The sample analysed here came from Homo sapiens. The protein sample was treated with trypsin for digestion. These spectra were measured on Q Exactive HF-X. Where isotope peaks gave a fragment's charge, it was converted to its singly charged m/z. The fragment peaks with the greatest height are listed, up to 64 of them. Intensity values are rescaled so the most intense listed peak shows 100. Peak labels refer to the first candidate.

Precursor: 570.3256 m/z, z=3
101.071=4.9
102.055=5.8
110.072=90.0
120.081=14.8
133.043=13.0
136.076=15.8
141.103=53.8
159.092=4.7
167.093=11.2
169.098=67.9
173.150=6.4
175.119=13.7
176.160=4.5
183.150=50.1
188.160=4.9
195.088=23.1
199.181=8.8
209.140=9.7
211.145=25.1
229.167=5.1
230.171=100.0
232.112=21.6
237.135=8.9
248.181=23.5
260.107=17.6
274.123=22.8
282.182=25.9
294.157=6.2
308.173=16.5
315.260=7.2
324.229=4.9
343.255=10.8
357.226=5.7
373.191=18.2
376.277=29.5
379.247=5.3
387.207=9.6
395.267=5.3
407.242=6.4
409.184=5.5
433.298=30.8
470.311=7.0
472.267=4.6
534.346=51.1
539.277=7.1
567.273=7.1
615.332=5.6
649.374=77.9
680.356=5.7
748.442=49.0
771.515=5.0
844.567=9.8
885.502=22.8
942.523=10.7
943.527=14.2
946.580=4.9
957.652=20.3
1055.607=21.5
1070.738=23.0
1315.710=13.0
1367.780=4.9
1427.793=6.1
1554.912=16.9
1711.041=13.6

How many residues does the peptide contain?
Peptide length = 14 residues.

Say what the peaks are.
[(376.277, "y1 +K[TMT6plex]"), (433.298, "y2 +G"), (534.346, "y3 +T"), (649.374, "y4 +D"), (748.442, "y5 +V"), (885.502, "y6 +H"), (942.523, "y7 +G"), (1055.607, "y8 +L"), (1427.793, "y11 +IC[Carbamidomethyl]V"), (169.098, "b2 +AP"), (282.182, "b3 +I"), (395.267, "b4 +I"), (943.527, "b9-H2O"), (472.267, "b9-H2O(2+)"), (141.103, "a2"), (167.093, "int. GH-CO"), (183.150, "int. PI-CO"), (195.088, "int. GH"), (209.140, "int. HV-CO"), (211.145, "int. PI"), (232.112, "int. C[Carbamidomethyl]V-CO"), (237.135, "int. HV"), (260.107, "int. C[Carbamidomethyl]V"), (274.123, "int. IC[Carbamidomethyl]"), (294.157, "int. GHV"), (308.173, "int. LGH"), (324.229, "int. PII"), (373.191, "int. IC[Carbamidomethyl]V"), (387.207, "int. IIC[Carbamidomethyl]"), (407.242, "int. VLGH"), (409.184, "int. GHVD"), (110.072, "H immonium"), (133.043, "C(cam) immonium"), (230.171, "cleaved tag")]

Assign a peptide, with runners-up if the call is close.
APIIC[Carbamidomethyl]VLGHVDTGK[TMT6plex]
Certainty: confident, 99%

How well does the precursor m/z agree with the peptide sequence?
The calculated m/z equals 570.3254; accordingly, the error equals +0.3 ppm.

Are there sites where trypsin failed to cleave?
No, none.